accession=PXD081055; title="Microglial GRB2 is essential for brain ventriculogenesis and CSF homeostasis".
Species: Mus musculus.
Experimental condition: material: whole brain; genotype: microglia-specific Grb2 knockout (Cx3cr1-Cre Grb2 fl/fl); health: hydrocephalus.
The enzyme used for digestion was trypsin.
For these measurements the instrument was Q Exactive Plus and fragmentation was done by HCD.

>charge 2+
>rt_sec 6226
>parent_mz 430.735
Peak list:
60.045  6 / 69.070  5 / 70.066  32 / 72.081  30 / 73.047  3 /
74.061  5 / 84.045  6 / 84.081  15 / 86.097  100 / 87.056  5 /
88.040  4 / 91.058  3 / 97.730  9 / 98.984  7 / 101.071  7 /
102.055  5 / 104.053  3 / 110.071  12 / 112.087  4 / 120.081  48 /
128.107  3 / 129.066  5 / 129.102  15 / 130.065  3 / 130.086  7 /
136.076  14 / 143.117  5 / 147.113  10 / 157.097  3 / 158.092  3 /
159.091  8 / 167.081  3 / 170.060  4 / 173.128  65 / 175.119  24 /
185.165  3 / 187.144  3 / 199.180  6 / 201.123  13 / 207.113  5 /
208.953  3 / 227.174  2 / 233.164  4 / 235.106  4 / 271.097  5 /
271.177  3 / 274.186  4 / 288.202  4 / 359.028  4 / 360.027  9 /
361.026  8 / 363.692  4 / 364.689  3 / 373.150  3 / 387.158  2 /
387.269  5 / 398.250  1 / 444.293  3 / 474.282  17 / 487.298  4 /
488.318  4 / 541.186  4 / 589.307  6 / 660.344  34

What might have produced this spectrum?
SIADWLR
Chance of being right: 0.99

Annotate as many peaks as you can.
175.119 is y1; 288.202 is y2; 474.282 is y3; 589.307 is y4; 660.344 is y5; 201.123 is b2; 158.092 is y1-NH3; 271.177 is y2-NH3; 60.045 is a1; 173.128 is a2; 373.150 is int(ADW); 86.097 is Imm-L/I; 88.040 is Imm-D; 112.087 is Imm-R-NH3; 159.091 is Imm-W

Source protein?
Anaphase-promoting complex subunit 1 (Anapc1, P53995), residues 1382 to 1388.

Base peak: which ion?
m/z 86.097 = Imm-L/I; the immonium ion of leucine or isoleucine.

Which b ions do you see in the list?
b2.

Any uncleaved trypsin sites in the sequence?
Zero.